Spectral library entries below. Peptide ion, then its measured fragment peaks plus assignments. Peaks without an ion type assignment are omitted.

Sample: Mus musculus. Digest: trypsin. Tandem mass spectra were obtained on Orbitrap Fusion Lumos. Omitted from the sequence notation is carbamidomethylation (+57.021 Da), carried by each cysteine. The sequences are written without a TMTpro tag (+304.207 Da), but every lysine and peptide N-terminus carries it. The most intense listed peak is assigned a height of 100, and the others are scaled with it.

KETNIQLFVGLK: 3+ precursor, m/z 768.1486
(120.080 38) (F immonium)
(305.214 35) (cleaved tag)
(451.319 100) (y1)
(564.403 9) (y2)
(621.424 32) (y3)
(720.492 8) (y4)
(867.559 6) (y5)
(1081.647 35) (b4)
(1194.734 14) (b5)
(1294.794 12) (a6)
(1322.790 43) (b6)
Confidence: firm

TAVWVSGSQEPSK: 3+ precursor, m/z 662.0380
(159.091 23) (W immonium)
(305.214 47) (cleaved tag)
(318.205 23) (y3++)
(406.261 25) (b1)
(451.319 69) (y1)
(477.299 42) (b2)
(520.338 11) (y2-H2O)
(538.351 37) (y2)
(548.370 20) (a3)
(576.367 100) (b3)
(635.404 87) (y3)
(734.452 9) (a4)
(762.445 82) (b4)
(861.511 21) (b5)
Confidence: firm

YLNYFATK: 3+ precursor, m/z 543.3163
(120.081 44) (F immonium)
(136.075 51) (Y immonium)
(228.134 2) (internal LN)
(305.214 10) (cleaved tag)
(440.282 7) (a1)
(451.319 35) (y1)
(468.277 38) (b1)
(534.356 2) (y2-H2O)
(552.367 38) (y2)
(581.361 26) (b2)
(605.393 11) (y3-H2O)
(623.404 31) (y3)
(667.408 8) (a3)
(695.403 100) (b3)
(752.461 3) (y4-H2O)
(770.471 6) (y4)
(814.474 1) (parent++)
(830.471 15) (a4)
(858.466 36) (b4)
(1005.533 2) (b5)
Confidence: firm

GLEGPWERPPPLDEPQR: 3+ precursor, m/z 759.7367
(158.092 21) (y1-NH3)
(159.091 10) (W immonium)
(175.118 51) (y1)
(305.214 59) (cleaved tag)
(362.236 11) (b1)
(383.204 20) (y3-NH3)
(400.230 67) (y3)
(475.318 23) (b2)
(511.263 11) (y4-H2O)
(529.271 88) (y4)
(576.366 16) (a3)
(604.361 100) (b3)
(661.382 23) (b4)
(854.437 10) (y7)
(951.487 10) (y8)
(1048.540 85) (y9)
(1229.658 23) (b8)
(1673.833 23) (y14)
(1748.924 23) (b13)
(2277.192 38) (parent)
Confidence: firm

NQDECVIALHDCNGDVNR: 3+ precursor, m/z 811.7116
(110.071 76) (H immonium)
(112.086 16) (R-NH3 immonium)
(158.092 15) (y1-NH3)
(175.118 56) (y1)
(253.092 47) (internal HD)
(305.214 24) (cleaved tag)
(388.229 87) (y3)
(419.255 29) (b1)
(543.722 21) (y9++)
(547.314 28) (b2)
(560.277 18) (y5)
(662.341 61) (b3)
(791.383 67) (b4)
(834.350 87) (y7)
(949.377 78) (y8)
(951.414 87) (b5)
(1050.482 69) (b6)
(1086.436 100) (y9)
(1199.519 27) (y10)
(1270.551 31) (y11)
(1464.691 22) (y13-H2O)
Confidence: firm

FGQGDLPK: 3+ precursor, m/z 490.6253
(120.080 14) (F immonium)
(305.214 38) (cleaved tag)
(424.288 10) (a1)
(451.319 100) (y1)
(452.282 30) (b1)
(509.304 21) (b2)
(548.372 69) (y2)
(637.362 6) (b3)
(694.383 4) (b4)
(809.410 40) (b5)
Confidence: firm